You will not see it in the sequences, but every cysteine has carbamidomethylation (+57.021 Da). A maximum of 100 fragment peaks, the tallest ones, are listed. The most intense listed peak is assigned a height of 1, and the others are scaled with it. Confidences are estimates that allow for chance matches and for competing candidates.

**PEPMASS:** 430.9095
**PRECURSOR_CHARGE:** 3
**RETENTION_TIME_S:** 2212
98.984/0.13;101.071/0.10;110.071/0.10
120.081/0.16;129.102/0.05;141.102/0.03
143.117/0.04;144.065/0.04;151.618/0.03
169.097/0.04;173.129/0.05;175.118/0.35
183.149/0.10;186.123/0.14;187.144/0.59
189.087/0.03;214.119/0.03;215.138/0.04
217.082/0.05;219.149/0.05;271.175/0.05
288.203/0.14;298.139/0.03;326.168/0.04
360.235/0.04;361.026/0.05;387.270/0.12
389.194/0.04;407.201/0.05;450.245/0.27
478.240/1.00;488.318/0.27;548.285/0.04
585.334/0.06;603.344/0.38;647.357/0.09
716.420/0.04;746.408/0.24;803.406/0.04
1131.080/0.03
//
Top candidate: RYSAPIDTVIR
P(correct): 75%
Close rivals: RYSAPIDTVLR (25%)
Assigned peaks (best match):
141.10 → int(AP-CO)
169.10 → int(AP)
175.12 → y1
189.09 → int(DT-CO)
217.08 → int(DT)
271.18 → y2-NH3
288.20 → y2
326.17 → int(PID)
387.27 → y3
389.19 → b3-H2O
407.20 → b3
450.25 → a4
478.24 → b4
488.32 → y4
585.33 → y5-H2O
603.34 → y5
803.41 → b7

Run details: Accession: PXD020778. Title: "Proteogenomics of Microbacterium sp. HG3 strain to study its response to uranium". The sample was sourced from Microbacterium sp. Sample conditions: strain: HG3. Enzyme used for proteolysis: trypsin. The instrument used was Q Exactive HF.